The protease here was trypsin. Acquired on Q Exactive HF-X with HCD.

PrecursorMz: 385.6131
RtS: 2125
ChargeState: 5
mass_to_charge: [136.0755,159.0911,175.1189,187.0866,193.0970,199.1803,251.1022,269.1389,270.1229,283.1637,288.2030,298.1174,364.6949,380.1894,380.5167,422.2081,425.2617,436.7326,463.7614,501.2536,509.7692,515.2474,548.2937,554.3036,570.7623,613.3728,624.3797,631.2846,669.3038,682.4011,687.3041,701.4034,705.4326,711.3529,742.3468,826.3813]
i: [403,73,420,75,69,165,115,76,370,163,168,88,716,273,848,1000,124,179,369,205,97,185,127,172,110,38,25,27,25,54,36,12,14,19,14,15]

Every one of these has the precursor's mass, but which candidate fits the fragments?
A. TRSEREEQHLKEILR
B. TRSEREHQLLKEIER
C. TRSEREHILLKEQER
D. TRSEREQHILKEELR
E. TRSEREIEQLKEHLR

(E)

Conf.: secure, 99%
Annotation: y1 = 175.12, y4-NH3 2+ = 269.14, y2 = 288.20, b6 2+ = 380.19, y3 = 425.26, b7 2+ = 436.73, b8 2+ = 501.25, y4 = 554.30, y5 = 682.40, b6-NH3 = 742.35